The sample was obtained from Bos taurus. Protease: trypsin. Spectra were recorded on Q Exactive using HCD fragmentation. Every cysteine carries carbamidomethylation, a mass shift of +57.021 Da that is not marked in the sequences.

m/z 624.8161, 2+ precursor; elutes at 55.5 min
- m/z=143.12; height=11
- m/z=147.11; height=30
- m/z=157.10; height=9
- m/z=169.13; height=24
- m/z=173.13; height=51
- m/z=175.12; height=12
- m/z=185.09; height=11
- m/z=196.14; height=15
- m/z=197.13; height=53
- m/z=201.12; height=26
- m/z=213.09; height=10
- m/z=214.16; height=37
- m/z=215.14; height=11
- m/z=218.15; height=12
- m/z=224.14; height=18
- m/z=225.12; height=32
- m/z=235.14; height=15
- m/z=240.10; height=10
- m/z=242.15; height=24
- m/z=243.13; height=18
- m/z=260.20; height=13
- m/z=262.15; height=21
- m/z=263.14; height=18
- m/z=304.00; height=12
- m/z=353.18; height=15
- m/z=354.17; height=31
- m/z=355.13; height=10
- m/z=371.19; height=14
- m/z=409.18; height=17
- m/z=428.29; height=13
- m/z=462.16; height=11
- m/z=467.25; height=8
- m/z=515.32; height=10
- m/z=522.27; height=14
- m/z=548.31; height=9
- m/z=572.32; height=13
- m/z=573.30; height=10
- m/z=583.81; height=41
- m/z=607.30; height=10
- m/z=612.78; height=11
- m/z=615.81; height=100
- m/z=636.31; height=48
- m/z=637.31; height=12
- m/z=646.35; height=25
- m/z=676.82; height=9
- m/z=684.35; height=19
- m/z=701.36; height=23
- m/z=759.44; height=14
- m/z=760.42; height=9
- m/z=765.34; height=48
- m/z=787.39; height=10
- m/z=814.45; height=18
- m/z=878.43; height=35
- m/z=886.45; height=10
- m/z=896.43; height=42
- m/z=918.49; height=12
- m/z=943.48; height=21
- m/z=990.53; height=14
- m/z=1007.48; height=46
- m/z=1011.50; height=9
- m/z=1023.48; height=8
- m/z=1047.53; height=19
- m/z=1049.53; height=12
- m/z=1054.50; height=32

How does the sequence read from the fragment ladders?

Neutral mass 1247.618 Da (precursor m/z 624.8161, 2+).

Take water plus a proton (19.018) as the start and read the y series from the C-terminus:
y1 175.12: +156.10 = R
y2 262.15: +87.03 = S
y3 409.18: +147.03 = M(+15.99)
y4 522.27: +113.09 = L/I
y5 636.31: +114.04 = N
y ion 1007.48: +371.17 = unidentified residues
Step from the last y ion to MH+: 241.14 = a gap that fits L/I + Q (order open)

b ladder, read from the N-terminal end, beginning with a proton (1.007):
b2 242.15: +241.14 = a gap that fits L/I + Q (order open)
b3 371.19: +129.04 = E

Across the two ladders, b 371.19 to the complement of y 636.31: 242.13 = a gap that fits E + L/I, or K + N (order open)

That gives <241.14>E<242.13>NLM[Oxidation]SR; these steps do not settle the rest. Any L could be I.

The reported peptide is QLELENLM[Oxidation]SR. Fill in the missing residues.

241.14: QL, 241.143 by calculation
242.13: LE, 242.127 by calculation
Total: 1247.618 Da calculated, 1247.618 Da from the precursor.

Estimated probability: 99%
Explained peaks:
615.81: precursor-H2O^2+
636.31: y5
1007.48: y8
214.16: a2
225.12: b2-NH3
354.17: b3-NH3
242.15: b2
701.36: y6-CH4SO
262.15: y2
943.48: y8-CH4SO
224.14: b2-H2O
814.45: y7-CH4SO
409.18: y3
353.18: b3-H2O
522.27: y4
371.19: b3
572.32: y5-CH4SO
175.12: y1
467.25: b4-NH3